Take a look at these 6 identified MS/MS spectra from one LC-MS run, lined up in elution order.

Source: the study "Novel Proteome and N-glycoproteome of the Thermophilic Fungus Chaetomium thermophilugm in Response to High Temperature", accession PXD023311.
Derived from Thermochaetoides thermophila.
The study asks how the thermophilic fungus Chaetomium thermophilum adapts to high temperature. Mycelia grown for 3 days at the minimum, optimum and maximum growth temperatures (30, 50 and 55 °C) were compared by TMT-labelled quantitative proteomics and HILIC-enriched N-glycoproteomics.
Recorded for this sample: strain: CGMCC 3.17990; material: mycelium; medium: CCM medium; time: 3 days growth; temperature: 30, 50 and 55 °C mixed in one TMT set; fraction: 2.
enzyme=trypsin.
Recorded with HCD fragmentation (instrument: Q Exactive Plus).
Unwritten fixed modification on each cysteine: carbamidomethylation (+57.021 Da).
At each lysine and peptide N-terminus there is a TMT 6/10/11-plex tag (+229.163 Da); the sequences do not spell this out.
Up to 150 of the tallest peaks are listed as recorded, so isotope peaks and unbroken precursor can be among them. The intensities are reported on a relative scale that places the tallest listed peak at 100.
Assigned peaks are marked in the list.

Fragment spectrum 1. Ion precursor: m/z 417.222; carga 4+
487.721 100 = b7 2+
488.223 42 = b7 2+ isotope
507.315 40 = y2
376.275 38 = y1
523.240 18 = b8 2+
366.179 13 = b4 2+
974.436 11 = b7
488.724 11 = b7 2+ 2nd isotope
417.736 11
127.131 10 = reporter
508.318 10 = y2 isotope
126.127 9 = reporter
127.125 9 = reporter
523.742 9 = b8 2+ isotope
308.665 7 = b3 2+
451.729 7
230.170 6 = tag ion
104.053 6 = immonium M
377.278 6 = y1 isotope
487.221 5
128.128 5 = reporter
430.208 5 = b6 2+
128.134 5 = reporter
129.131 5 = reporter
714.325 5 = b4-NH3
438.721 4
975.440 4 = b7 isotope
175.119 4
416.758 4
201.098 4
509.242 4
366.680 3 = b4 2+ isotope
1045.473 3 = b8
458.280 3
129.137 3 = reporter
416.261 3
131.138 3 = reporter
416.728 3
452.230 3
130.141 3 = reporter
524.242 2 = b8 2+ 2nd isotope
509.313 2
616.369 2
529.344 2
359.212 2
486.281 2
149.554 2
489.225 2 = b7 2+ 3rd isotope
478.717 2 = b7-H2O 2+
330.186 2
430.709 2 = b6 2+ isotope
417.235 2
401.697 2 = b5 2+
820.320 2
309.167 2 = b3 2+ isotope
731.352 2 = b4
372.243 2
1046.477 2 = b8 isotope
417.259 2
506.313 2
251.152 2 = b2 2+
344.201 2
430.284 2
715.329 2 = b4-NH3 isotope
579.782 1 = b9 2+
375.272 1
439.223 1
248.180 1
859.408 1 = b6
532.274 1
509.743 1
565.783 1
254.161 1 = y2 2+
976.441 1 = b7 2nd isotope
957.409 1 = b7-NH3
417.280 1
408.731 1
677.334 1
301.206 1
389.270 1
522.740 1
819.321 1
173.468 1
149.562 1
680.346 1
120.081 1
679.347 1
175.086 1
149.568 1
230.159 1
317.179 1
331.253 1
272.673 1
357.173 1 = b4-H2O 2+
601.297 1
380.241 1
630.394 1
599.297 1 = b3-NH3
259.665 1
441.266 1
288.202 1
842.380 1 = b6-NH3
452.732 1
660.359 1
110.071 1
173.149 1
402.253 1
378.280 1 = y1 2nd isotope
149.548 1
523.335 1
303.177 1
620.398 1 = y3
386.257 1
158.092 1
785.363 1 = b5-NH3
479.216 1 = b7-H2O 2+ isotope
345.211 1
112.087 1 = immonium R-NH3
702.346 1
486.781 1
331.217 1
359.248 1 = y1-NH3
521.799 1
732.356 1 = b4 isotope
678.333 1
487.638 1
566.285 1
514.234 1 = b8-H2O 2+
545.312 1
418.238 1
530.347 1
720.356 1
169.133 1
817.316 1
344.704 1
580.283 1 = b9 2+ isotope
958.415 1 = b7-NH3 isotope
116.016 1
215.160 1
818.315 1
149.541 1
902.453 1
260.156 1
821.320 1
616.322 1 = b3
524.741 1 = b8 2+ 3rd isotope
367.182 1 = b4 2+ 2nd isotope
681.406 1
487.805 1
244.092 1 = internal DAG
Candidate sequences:
- RDDDAGDALMK at M+1 (prob. 0.99)
Mods: only the fixed ones; Bond coverage: 9 of 10

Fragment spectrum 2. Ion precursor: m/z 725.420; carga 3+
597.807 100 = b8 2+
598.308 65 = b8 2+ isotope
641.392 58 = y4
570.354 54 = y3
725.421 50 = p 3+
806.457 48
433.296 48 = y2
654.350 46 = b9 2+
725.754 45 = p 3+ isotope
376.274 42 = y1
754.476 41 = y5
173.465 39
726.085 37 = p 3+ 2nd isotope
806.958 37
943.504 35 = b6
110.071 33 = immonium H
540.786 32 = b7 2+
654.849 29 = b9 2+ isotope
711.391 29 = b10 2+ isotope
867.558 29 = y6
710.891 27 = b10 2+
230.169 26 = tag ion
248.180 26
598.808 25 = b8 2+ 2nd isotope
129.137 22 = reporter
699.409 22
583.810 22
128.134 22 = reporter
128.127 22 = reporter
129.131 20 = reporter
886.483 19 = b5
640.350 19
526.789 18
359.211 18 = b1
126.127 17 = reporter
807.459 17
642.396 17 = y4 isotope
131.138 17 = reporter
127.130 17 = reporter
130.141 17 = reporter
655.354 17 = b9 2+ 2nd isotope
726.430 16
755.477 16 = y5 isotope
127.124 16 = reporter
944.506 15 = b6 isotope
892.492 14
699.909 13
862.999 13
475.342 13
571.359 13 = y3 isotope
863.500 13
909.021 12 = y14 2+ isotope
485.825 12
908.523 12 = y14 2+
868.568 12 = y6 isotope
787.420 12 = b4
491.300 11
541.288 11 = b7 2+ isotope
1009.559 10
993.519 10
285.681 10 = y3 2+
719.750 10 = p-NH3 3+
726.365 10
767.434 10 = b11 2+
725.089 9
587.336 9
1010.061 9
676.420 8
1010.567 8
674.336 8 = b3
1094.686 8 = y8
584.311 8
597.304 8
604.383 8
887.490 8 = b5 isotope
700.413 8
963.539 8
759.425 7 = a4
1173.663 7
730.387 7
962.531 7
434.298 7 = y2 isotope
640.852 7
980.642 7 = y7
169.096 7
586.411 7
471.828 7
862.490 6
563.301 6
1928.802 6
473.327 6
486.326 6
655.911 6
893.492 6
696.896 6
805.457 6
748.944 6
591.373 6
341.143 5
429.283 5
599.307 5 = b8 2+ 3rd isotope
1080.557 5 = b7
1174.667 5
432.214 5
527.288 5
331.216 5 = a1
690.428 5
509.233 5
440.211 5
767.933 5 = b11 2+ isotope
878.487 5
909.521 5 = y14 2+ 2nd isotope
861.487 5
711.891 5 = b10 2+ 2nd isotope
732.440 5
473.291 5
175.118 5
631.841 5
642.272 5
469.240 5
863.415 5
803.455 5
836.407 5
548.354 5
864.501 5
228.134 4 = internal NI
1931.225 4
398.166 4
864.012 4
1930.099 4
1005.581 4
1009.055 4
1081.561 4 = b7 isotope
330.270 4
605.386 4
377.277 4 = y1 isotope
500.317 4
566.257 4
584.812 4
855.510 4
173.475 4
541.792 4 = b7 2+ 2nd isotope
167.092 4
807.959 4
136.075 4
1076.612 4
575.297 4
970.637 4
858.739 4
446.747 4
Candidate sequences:
- EPW[Dioxidation]IVGHNILIAHGK (prob. 0.90)
Mods: dioxidation on W3; Bond coverage: 13 of 14

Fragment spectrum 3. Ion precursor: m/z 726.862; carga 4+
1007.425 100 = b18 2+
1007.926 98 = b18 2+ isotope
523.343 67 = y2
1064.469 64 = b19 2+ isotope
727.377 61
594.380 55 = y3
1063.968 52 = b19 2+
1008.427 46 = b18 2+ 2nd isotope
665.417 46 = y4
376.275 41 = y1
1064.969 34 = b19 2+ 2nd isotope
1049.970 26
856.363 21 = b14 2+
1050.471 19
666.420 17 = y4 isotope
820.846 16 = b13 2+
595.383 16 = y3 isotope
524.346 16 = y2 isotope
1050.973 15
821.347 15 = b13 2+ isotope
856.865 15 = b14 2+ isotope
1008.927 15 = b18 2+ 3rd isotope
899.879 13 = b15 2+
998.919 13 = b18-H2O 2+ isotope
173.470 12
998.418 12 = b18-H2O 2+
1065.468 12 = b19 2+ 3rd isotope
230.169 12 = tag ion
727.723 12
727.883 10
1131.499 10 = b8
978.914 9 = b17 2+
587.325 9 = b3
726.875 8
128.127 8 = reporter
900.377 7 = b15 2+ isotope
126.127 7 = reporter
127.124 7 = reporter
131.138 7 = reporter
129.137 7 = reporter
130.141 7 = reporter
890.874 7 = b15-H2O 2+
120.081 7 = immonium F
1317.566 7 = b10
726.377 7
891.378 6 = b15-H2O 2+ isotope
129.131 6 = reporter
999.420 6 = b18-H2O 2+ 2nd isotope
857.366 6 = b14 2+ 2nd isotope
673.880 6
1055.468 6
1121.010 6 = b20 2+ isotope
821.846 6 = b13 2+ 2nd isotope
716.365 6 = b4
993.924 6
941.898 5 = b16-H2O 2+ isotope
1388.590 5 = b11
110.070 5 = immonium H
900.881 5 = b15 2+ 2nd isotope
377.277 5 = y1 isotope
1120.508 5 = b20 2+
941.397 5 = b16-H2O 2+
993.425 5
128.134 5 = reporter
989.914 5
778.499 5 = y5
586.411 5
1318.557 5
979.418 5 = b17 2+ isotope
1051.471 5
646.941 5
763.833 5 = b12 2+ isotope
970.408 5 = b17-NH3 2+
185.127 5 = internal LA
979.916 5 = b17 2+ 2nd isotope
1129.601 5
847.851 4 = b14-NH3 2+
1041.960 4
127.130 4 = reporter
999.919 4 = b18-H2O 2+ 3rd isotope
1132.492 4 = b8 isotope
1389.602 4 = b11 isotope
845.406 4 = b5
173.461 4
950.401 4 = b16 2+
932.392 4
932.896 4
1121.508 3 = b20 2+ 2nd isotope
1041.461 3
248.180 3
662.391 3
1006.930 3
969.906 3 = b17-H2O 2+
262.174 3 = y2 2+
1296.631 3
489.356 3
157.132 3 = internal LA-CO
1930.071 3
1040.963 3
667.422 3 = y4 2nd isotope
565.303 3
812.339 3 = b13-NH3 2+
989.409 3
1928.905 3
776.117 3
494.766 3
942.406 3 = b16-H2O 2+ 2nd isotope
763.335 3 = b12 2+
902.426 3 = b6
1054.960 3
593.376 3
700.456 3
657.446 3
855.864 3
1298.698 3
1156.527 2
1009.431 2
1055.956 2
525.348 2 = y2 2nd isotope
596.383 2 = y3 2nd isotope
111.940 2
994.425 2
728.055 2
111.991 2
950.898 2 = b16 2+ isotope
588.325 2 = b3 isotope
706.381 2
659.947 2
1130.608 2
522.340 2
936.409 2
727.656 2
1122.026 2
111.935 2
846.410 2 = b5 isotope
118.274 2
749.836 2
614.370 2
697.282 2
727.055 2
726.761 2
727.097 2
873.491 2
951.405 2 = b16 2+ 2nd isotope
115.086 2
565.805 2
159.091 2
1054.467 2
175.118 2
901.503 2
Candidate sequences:
- ELDEEGNN[Deamidated]GEAHDASTGGLLAAFK (prob. 0.90)
- ELDEEGN[Deamidated]NGEAHDASTGGLLAAFK (prob. 0.10)
The site of the modification is ambiguous.
Mods: deamidation on N8; Bond coverage: 19 of 23

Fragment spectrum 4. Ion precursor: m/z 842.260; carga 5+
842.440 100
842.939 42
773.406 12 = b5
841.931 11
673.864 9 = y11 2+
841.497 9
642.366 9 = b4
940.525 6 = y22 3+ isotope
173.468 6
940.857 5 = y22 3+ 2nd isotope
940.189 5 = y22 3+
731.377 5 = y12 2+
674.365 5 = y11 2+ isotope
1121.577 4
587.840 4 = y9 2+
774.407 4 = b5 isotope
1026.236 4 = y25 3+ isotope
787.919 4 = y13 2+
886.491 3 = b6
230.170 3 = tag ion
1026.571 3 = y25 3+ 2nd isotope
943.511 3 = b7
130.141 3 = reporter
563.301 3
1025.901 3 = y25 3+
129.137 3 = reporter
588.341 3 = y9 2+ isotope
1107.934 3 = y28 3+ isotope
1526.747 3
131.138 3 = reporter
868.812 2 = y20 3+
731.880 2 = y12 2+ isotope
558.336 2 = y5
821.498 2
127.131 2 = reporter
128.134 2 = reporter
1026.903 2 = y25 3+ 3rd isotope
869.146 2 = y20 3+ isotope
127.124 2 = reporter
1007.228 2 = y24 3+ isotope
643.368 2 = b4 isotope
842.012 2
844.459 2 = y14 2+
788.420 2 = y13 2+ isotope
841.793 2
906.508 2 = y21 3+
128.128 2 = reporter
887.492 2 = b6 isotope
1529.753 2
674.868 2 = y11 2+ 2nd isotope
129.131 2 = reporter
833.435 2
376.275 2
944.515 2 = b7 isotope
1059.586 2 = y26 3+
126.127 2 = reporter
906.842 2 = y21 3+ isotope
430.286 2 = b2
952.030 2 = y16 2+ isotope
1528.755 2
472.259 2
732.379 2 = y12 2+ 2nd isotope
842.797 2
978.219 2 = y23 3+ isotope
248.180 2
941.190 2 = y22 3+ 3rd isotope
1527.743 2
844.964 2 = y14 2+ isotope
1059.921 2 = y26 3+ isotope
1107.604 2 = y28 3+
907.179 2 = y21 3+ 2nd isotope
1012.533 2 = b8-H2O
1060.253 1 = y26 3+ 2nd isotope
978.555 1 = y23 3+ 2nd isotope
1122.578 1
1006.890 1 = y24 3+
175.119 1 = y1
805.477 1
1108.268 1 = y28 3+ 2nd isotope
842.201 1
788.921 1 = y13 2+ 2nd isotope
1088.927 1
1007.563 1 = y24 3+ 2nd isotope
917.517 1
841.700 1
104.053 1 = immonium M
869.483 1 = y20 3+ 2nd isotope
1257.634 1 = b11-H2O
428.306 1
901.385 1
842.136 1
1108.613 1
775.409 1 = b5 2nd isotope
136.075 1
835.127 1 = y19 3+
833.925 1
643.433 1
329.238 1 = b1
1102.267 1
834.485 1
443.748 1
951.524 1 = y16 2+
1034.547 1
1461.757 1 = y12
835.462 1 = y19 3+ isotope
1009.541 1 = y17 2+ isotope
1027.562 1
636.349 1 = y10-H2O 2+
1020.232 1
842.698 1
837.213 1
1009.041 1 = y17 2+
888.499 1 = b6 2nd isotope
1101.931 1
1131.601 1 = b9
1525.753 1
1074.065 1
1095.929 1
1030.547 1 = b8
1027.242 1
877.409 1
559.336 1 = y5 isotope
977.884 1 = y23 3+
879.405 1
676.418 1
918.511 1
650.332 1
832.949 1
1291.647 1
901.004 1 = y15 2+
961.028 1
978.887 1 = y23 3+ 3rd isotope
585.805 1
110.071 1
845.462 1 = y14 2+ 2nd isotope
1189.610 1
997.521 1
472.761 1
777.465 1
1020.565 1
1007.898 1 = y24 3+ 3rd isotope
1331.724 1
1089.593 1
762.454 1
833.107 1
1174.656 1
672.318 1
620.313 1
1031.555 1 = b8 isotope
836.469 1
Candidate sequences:
- VTPDMLGSTGSITITKEDTIILN[Deamidated]GDGSKDAIAQR at M+1 (prob. 0.90)
Mods: deamidation on N23; Bond coverage: 24 of 33

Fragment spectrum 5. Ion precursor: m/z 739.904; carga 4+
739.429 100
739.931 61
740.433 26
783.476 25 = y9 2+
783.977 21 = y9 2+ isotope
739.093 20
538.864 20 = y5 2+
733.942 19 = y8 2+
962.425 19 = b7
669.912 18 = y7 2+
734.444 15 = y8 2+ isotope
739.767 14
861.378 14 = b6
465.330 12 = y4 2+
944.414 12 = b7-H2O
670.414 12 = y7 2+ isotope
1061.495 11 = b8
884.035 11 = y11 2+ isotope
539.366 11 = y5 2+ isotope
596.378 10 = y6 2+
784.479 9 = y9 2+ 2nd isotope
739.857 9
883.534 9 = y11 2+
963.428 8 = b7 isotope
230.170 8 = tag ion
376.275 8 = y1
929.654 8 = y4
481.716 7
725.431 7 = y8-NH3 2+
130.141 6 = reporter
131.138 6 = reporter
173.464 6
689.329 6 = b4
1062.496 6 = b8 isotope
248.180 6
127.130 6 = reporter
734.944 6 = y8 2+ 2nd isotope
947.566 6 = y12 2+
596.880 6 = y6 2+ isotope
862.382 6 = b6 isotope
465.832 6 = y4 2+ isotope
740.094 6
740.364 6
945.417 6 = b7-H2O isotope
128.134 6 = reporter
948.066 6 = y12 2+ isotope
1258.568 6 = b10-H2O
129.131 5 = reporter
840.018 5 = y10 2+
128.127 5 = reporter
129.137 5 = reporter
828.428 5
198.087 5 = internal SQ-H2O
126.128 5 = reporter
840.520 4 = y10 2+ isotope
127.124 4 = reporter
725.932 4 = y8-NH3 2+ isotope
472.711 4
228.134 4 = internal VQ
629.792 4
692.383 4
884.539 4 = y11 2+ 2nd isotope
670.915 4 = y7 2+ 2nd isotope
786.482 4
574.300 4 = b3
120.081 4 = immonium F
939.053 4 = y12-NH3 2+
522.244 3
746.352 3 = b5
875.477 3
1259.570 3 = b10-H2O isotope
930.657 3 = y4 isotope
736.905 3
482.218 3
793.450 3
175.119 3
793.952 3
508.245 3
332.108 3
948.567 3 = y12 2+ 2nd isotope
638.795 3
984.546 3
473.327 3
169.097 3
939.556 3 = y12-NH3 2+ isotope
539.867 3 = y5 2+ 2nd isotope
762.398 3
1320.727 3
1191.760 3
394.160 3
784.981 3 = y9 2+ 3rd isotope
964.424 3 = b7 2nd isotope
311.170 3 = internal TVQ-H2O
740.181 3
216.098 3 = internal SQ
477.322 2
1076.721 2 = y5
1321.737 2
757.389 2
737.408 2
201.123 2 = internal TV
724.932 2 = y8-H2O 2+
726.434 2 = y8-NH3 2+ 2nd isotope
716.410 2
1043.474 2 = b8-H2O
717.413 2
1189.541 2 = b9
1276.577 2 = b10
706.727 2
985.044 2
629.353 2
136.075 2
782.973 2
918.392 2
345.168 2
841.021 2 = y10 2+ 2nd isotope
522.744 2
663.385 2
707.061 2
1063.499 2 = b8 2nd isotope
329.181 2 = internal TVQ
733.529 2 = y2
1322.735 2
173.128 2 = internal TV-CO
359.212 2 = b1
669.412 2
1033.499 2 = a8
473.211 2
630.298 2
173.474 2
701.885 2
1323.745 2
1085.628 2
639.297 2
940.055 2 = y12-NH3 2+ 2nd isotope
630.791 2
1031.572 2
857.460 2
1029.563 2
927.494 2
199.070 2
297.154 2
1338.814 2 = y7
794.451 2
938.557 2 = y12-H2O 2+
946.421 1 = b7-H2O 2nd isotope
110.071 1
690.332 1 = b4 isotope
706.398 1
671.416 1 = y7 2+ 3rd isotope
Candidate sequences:
- ESQDGDTVQSIVQFDFPVKK at M+2 (prob. 0.99)
Mods: only the fixed ones; Bond coverage: 17 of 19

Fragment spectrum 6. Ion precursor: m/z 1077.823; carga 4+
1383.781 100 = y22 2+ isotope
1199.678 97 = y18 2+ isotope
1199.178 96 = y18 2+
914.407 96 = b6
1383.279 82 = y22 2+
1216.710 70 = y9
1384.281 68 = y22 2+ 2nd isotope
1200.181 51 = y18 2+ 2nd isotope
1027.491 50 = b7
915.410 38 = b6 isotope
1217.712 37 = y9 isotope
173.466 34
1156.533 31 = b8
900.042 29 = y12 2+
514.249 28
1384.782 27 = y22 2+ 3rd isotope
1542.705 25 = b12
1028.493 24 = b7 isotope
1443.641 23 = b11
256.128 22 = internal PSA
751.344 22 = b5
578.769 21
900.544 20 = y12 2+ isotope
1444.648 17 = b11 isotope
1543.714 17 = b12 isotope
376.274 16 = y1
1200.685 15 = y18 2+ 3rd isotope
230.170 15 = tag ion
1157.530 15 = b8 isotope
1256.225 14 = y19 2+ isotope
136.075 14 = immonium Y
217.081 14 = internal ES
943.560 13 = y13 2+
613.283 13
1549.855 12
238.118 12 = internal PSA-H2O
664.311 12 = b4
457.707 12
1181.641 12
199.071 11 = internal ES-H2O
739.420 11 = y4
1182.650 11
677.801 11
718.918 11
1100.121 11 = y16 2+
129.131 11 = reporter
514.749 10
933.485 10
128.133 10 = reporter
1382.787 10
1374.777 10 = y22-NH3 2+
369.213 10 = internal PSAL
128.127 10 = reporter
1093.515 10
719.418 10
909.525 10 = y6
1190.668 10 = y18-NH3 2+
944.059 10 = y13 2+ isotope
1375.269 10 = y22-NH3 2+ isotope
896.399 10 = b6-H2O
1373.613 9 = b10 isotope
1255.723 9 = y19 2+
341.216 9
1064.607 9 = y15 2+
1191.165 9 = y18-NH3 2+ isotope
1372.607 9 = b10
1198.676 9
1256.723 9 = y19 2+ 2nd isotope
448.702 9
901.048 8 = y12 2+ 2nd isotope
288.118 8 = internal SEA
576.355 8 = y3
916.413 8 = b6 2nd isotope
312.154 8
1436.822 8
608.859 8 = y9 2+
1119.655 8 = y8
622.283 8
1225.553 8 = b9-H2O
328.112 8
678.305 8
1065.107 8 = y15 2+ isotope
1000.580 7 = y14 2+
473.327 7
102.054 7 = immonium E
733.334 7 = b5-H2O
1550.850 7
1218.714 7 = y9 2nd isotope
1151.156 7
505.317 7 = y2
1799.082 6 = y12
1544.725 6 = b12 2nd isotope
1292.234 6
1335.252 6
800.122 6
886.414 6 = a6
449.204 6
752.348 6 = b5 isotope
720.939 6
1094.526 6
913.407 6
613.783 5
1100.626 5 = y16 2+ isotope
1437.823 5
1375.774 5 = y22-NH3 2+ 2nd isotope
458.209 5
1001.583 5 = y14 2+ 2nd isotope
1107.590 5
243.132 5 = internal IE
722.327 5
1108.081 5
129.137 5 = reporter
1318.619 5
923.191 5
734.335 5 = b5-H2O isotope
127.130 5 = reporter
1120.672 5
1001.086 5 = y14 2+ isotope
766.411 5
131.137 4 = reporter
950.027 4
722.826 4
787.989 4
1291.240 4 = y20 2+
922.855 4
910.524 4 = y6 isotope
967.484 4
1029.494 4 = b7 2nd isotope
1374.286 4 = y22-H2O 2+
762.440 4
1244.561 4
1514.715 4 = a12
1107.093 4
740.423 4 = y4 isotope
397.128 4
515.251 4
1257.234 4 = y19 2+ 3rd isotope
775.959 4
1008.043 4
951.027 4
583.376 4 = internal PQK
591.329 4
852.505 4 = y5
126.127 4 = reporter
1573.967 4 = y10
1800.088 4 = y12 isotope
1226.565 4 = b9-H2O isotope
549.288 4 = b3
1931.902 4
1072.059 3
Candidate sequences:
- N[Deamidated]GFDSYIESEAVPSALPTAQNSPQKPPLGLYAEK at M+1 (prob. 0.90)
Mods: deamidation on N1; Bond coverage: 26 of 33